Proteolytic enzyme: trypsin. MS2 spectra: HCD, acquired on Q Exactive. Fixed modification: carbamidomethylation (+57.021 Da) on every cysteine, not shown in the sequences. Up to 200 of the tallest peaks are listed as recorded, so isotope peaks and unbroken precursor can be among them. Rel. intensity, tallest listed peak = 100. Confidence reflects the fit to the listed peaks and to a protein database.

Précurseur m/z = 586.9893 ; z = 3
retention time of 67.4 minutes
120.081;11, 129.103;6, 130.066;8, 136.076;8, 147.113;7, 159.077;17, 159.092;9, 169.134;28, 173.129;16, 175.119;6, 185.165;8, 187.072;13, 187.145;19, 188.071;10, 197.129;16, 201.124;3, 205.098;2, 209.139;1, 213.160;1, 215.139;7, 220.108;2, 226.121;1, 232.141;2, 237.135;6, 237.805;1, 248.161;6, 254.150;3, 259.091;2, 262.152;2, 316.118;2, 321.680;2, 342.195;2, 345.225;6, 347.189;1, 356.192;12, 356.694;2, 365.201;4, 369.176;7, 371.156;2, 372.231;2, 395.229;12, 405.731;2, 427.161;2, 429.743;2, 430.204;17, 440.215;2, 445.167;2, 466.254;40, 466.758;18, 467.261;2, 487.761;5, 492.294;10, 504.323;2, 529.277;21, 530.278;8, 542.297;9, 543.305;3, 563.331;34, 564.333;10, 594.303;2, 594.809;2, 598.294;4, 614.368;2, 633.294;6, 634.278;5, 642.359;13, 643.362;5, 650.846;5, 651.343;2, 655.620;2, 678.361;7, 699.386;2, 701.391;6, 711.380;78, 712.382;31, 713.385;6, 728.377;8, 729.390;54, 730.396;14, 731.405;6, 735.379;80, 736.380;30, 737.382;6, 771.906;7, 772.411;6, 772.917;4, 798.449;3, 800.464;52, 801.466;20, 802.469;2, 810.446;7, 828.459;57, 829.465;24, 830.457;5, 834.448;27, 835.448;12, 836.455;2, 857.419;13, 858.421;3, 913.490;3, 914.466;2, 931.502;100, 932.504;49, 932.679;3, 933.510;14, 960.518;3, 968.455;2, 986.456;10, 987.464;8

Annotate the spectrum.
immonium F 120.08 | int. TG 159.08 | int. VP-CO 169.13 | int. LS-CO 173.13 | y1 175.12 | int. VL-CO 185.17 | int. VP 197.13 | int. LS 201.12 | int. VL 213.16 | y2 232.14 | int. PVG 254.15 | b6++ 321.68 | y3 345.23 | b7-H2O++ 356.19 | b7-H2O++ 13C 356.69 | b7++ 365.20 | int. PVGD 369.18 | b8-H2O++ 405.73 | b4 430.20 | int. PVGDA 440.22 | y9++ 466.25 | y9++ 13C 466.76 | y9++ 13C2 467.26 | y4 492.29 | b5 529.28 | b5 13C 530.28 | y5 563.33 | y5 13C 564.33 | a6 614.37 | b6 642.36 | b6 13C 643.36 | y6 678.36 | a7 701.39 | b7-H2O 711.38 | b7-H2O 13C 712.38 | b7-H2O 13C2 713.39 | b7 729.39 | b7 13C 730.40 | b7 13C2 731.41 | y7 735.38 | y7 13C 736.38 | y7 13C2 737.38 | a8 800.46 | a8 13C 801.47 | a8 13C2 802.47 | b8-H2O 810.45 | b8 828.46 | b8 13C 829.47 | y8 834.45 | y8 13C 835.45 | y8 13C2 836.46 | y9-H2O 913.49 | y9-NH3 914.47 | y9 931.50 | y9 13C 932.50 | y9 13C2 933.51

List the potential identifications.
RTGDVLSVPVGDAFLGR (almost certain, 99%)
Probably co-isolated: DAEEWFFTK, charge 2, m/z 586.77; its peaks: y1 147.11 | b2 187.07 | y2 248.16 | y3 395.23 | y4 542.30 | y5 728.38 | y6 857.42